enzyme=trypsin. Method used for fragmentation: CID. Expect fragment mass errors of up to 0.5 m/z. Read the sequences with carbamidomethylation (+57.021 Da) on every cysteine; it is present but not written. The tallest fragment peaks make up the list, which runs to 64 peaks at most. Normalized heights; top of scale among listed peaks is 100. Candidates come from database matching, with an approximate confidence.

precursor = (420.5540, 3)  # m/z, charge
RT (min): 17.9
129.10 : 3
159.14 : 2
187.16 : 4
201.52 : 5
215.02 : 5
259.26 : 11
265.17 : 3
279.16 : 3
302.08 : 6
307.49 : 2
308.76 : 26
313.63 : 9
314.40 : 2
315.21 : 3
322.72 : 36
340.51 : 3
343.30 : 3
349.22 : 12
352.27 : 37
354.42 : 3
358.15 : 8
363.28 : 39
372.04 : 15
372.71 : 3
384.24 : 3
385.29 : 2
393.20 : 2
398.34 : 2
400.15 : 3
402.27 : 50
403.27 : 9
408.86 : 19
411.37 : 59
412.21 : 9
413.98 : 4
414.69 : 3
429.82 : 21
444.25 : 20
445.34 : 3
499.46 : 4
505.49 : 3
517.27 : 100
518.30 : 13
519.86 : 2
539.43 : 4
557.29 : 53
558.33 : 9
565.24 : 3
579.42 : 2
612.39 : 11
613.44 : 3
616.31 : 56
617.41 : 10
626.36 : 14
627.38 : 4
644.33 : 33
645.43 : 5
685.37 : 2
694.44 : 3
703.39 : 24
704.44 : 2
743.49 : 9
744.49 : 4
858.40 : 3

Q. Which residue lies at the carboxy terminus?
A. K, that is, lysine.

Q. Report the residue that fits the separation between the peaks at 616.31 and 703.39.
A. It works out to 87.08, which fits serine (S) (residue mass 87.03).

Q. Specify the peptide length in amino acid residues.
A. 12 residues long.

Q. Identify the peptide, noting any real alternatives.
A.
  KEGEISVDPTGK | secure

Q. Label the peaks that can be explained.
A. 129.10 = y1-H2O, 187.16 = y2-NH3, 259.26 = y5++, 279.16 = b5++, 308.76 = y6++, 313.63 = b6-H2O++, 315.21 = b3, 322.72 = b6++, 352.27 = y7++, 363.28 = b7-H2O++, 384.24 = y4-H2O, 402.27 = y4, 403.27 = y4 isotope, 408.86 = y8++, 429.82 = b8++, 444.25 = b4, 445.34 = b4 isotope, 517.27 = y5, 518.30 = y5 isotope, 557.29 = b5 or b11++, 616.31 = y6, 617.41 = y6 isotope, 626.36 = b6-H2O, 627.38 = b6-H2O isotope, 644.33 = b6, 645.43 = b6 isotope, 685.37 = y7-H2O, 703.39 = y7, 704.44 = y7 isotope, 743.49 = b7, 744.49 = b7 isotope, 858.40 = b8

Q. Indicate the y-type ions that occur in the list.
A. y4, y5, y6, y7 and y8.